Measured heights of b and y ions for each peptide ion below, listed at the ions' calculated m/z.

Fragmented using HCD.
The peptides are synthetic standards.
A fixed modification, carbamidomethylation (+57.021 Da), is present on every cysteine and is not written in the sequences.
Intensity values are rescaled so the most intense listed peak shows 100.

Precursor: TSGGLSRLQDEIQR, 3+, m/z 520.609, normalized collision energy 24
189.087 15 b2
529.291 1 y8++
545.304 3 y4
572.807 13 y9++
629.349 5 y10++
657.860 12 y11++
660.331 2 y5
686.371 100 y12++
729.887 23 y13++

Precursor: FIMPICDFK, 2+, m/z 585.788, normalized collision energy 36
147.113 8 y1
261.160 58 b2
294.181 35 y2
390.191 15 y6++
409.208 12 y3
569.239 58 y4
682.323 17 y5
779.376 100 y6
910.416 49 y7

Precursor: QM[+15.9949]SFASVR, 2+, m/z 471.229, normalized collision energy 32
175.119 21 y1
274.187 7 y2
276.101 4 b2
361.219 34 y3
432.257 71 y4
579.325 32 y5
666.357 100 y6
813.392 4 y7

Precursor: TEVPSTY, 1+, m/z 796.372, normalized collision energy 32
182.081 7 y1
231.098 42 b2
283.129 39 y2
330.166 9 b3
370.161 11 y3
427.219 2 b4
467.214 100 y4
566.282 12 y5

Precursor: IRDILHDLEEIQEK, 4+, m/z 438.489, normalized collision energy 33
147.113 8 y1
259.153 2 y4++
276.155 6 y2
374.727 11 b6++
385.219 4 b3
388.195 5 y6++
404.214 10 y3
432.240 100 b7++
488.782 23 b8++
498.303 4 b4
517.298 7 y4
553.304 30 b9++
611.388 18 b5
617.825 18 b10++
646.341 3 y5
748.446 6 b6
863.473 8 b7

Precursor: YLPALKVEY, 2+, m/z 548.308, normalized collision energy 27
182.081 8 y1
277.155 13 b2
410.234 100 y7++
466.776 1 y8++
538.287 3 y4
651.371 7 y5
722.408 6 y6
819.461 47 y7
914.535 2 b8

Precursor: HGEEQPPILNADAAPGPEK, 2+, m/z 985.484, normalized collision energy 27
195.088 11 b2
324.130 11 b3
373.208 11 y3
453.173 21 b4
527.282 84 y5
581.231 100 b5
598.320 11 y6
669.357 16 y7
678.284 11 b6
695.372 11 y14++
888.421 11 b8
969.464 11 y10
1001.505 11 b9
1082.548 11 y11
1292.684 11 y13
1301.612 11 b12
1372.649 11 b13
1389.737 74 y14
1443.686 37 b14

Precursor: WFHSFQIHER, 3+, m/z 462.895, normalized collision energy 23
175.119 2 y1
221.114 6 y3++
277.656 3 y4++
304.162 4 y2
334.155 8 b2
341.685 1 y5++
415.219 3 y6++
417.190 3 b6++
441.220 18 y3
458.735 24 y7++
471.214 7 b3
527.265 100 y8++
542.262 1 b8++
554.305 8 y4
600.799 28 y9++
682.363 2 y5
705.314 2 b5
829.432 3 y6
833.373 4 b6
916.464 5 y7
946.457 1 b7

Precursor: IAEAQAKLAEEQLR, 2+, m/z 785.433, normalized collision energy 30
175.119 22 y1
185.128 42 b2
288.203 4 y2
314.171 42 b3
385.208 30 b4
416.262 13 y3
493.785 7 y8++
513.267 19 b5
529.304 8 y9++
545.304 23 y4
584.304 31 b6
593.333 16 y10++
628.852 62 y11++
674.347 28 y5
693.373 55 y12++
712.399 10 b7
728.891 43 y13++
745.384 83 y6
825.483 25 b8
858.468 100 y7
896.520 8 b9
986.563 69 y8
1025.563 4 b10
1057.600 80 y9
1185.659 33 y10
1256.696 16 y11
1385.738 8 y12

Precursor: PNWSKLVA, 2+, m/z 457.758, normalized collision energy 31
189.123 36 y2
212.103 100 b2
363.700 19 b6++
398.182 24 b3
413.235 11 b7++
430.302 18 y4
485.214 22 b4
517.334 24 y5
613.309 31 b5
703.414 16 y6
726.393 29 b6
817.457 20 y7